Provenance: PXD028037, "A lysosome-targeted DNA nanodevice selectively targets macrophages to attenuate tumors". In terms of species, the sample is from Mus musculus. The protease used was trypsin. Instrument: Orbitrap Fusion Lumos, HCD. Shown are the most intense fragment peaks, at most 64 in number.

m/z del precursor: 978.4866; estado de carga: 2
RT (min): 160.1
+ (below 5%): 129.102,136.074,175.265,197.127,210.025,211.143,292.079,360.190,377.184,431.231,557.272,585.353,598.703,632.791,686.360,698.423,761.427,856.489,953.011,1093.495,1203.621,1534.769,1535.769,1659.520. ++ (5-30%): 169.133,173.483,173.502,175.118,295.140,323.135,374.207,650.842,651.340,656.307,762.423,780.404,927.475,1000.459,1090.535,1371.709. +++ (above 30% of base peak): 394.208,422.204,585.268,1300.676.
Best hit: [-17.0265]-QNPVYAPLYFPEELHR
Confidence: 99%
Calculated mass: 1954.9577 Da
Intensity explained: 80%
Backbone bonds with an ion: 9 of 15
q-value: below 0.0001
Protein match: Heme oxygenase 1 (Hmox1, P14901)
Residues: 70-85
Order not shown by the fragments: Q1-P3, P11-H15
Assigned peaks: 136.07 is Imm-Y, 169.13 is int(PV-CO), 175.12 is y1, 197.13 is int(PV), 211.14 is int(PL), 295.14 is a3, 323.14 is b3, 374.21 is int(PLY), 394.21 is a4, 422.20 is b4, 431.23 is int(PVYA), 557.27 is a5, 585.27 is b5, 650.84 is y10^2, 651.34 is y10^2+i, 656.31 is b6, 686.36 is y11^2, 780.40 is y6, 927.48 is y7, 1090.54 is y8, 1203.62 is y9, 1300.68 is y10, 1371.71 is y11, 1534.77 is y12, 1535.77 is y12+i